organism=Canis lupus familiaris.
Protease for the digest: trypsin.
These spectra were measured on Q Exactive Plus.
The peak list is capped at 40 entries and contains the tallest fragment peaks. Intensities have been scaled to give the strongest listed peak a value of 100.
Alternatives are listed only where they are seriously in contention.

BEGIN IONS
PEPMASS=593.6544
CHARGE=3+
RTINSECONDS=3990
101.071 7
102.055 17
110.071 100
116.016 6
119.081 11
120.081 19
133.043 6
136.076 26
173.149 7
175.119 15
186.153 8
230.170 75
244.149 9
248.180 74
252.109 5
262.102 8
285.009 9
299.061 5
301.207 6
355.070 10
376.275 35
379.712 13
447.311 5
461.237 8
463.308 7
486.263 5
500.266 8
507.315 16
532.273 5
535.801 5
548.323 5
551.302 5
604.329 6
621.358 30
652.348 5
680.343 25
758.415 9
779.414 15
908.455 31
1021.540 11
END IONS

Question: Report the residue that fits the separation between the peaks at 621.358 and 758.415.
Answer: A residue mass of 137.059, that of histidine (H), matches the observed gap of 137.057.

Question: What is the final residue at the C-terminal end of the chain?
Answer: Lysine, symbol K.

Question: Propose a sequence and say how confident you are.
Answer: (+229.16)-SFSEVELHNMK(+229.16) (prob. 99%)

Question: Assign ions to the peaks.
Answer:
110.071  imm(H)
230.170  cleaved tag
376.275  y(1)
908.455  b(6)
621.358  y(3)
680.343  b(4)
120.081  imm(F)
102.055  imm(E)
507.315  y(2)
779.414  b(5)
379.712  y(4)^2+
1021.540  b(7)
758.415  y(4)
604.329  y(3)-NH3
252.109  internal HN
551.302  b(3)
652.348  a(4)

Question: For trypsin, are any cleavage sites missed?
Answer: Missed sites: 0.